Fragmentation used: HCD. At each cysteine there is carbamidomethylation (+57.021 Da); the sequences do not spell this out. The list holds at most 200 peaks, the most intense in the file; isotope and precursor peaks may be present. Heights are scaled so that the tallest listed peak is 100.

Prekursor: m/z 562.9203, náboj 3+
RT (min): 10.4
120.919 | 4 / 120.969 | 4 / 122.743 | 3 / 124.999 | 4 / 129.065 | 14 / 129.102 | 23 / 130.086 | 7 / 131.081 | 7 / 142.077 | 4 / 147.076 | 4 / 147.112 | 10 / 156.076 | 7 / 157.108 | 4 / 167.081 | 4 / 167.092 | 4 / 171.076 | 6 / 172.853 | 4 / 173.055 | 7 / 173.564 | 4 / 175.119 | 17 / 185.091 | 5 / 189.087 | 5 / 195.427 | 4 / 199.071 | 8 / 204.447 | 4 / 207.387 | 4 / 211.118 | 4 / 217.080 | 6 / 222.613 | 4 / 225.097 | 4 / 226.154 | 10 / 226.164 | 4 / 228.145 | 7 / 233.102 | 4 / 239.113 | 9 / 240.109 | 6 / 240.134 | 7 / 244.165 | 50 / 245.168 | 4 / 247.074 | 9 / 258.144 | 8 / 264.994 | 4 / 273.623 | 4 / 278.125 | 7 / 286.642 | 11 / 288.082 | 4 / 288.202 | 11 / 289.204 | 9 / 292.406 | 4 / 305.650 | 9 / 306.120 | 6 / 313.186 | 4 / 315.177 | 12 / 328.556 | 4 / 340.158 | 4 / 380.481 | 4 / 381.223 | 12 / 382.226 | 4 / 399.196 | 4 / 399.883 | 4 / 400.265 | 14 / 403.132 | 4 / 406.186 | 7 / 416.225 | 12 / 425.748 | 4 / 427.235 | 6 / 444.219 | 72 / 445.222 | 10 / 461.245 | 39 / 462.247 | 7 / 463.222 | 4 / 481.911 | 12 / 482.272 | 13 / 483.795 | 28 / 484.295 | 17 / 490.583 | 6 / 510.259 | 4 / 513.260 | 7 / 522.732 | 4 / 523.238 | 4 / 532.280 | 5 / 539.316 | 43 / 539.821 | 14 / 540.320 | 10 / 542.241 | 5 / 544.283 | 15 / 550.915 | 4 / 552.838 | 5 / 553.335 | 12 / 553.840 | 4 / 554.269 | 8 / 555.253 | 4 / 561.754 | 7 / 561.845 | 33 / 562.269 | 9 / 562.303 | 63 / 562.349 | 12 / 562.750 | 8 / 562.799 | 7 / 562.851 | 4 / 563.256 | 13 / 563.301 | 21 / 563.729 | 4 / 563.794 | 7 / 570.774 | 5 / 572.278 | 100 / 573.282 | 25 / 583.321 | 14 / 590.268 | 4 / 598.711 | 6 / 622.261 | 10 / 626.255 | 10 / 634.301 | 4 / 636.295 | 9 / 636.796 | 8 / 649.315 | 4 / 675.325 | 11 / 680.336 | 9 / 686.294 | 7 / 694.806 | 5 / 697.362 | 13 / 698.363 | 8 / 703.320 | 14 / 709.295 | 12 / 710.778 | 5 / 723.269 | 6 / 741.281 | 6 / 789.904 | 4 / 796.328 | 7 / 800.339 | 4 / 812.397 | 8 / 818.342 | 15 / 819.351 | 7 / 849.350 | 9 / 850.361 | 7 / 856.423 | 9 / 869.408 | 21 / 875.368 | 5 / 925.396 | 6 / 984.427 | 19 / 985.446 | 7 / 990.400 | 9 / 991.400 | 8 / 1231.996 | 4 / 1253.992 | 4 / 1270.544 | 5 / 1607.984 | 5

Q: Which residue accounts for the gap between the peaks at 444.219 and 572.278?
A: Here the gap is 128.059, a match for glutamine (Q) with its residue mass of 128.059.

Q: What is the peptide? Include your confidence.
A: RASEQMDGDNTTHPK
Match confidence: 99%

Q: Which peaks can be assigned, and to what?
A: y1-18 = 129.102, y1-17 = 130.086, y1 = 147.112, int. DG = 173.055, int. SE-28 = 189.087, int. SE-18 = 199.071, b2-17 = 211.118, int. SE = 217.080, b4^2 = 222.613, y2-18 = 226.154, b2 = 228.145, int. TH = 239.113, y2 = 244.165, y2 isotope = 245.168, int. MD = 247.074, b5^2 = 286.642, int. DGD = 288.082, b3 = 315.177, int. TTH = 340.158, y3 = 381.223, y3 isotope = 382.226, a4 = 416.225, b4 = 444.219, b4 isotope = 445.222, y4 = 482.272, a5 = 544.283, b5-18 = 554.269, b5-17 = 555.253, b5 = 572.278, b5 isotope = 573.282, y5 = 583.321, a6 = 675.325, y6-17 = 680.336, b6-17 = 686.294, y6 = 697.362, y6 isotope = 698.363, b6 = 703.320, b7-18 = 800.339, y7 = 812.397, b7 = 818.342, b7 isotope = 819.351, y8 = 869.408, b8 = 875.368, y9 = 984.427, b9 = 990.400, b9 isotope = 991.400